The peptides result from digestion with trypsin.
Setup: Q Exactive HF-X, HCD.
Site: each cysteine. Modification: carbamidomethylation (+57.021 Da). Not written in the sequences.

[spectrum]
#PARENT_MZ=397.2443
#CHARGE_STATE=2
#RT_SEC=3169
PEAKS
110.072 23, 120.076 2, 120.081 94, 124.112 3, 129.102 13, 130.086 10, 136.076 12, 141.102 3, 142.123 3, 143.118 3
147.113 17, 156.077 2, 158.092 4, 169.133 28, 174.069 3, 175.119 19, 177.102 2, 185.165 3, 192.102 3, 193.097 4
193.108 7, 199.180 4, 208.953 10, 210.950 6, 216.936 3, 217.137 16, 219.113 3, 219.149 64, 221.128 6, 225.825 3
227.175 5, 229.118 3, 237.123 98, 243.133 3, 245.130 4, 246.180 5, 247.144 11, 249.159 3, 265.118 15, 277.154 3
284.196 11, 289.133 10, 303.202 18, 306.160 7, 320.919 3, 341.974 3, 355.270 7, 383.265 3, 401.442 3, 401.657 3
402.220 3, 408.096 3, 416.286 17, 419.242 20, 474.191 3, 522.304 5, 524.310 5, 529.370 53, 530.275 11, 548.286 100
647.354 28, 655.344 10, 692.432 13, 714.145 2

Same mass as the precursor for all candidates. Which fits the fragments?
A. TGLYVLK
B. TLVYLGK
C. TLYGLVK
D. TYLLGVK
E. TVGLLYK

D fits best. Matching the b and y ions to the spectrum gives 2 for A, 2 for B, 4 for C, 7 for D and 2 for E.

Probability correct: 99%
Ion assignments: 129.102 is y1-H2O+ | 130.086 is y1-NH3+ | 136.076 is immonium Y | 147.113 is y1+ | 237.123 is a2+ | 246.180 is y2+ | 265.118 is b2+ | 284.196 is LLG internal | 303.202 is y3+ | 383.265 is LLGV internal | 416.286 is y4+ | 529.370 is y5+ | 692.432 is y6+